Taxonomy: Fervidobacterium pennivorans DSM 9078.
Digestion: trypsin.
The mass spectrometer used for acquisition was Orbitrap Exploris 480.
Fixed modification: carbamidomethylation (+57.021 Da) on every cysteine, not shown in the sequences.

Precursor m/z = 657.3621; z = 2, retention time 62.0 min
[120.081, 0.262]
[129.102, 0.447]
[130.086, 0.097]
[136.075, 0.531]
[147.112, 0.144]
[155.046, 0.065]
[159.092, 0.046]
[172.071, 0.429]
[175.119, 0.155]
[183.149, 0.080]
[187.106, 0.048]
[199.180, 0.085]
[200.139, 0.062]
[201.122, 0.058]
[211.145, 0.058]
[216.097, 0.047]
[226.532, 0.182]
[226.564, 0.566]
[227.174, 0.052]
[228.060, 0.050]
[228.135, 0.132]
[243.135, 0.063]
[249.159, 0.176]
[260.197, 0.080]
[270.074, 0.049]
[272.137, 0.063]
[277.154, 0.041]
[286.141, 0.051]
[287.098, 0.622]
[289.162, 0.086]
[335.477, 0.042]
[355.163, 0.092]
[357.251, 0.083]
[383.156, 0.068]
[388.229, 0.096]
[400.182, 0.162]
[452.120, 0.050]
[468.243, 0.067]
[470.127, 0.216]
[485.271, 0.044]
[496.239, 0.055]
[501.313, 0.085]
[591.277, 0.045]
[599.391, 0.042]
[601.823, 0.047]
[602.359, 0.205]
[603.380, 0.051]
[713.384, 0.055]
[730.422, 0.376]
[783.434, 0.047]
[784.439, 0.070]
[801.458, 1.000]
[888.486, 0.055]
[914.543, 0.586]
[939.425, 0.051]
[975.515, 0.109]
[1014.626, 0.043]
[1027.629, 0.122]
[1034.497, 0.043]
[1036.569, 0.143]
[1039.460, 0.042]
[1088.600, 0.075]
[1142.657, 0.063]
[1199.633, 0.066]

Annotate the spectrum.
175.119 -> y1 | 289.162 -> y2 | 388.229 -> y3 | 501.313 -> y4 | 602.359 -> y5 | 730.422 -> y6 | 801.458 -> y7 | 914.543 -> y8 | 1027.629 -> y9 | 1142.657 -> y10 | 172.071 -> b2 | 287.098 -> b3 | 400.182 -> b4 | 272.137 -> y2-NH3 | 784.439 -> y7-NH3 | 155.046 -> b2-NH3 | 270.074 -> b3-NH3 | 383.156 -> b4-NH3 | 496.239 -> b5-NH3 | 199.180 -> int. LL-CO | 227.174 -> int. LL | 286.141 -> int. GDL

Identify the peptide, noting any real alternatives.
NGDLLAQTIVNR
Assignment confidence: almost certain, 99%
Could also be: n/a

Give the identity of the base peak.
Peak m/z 801.458 -> y7: the last 7 residues (AQTIVNR), charge 1+.

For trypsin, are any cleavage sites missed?
There are none.

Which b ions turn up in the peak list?
b2, b3 and b4.

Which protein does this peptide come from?
Transcriptional regulator/sugar kinase (Ferpe_0326, H9UAC4), residues 220 to 231.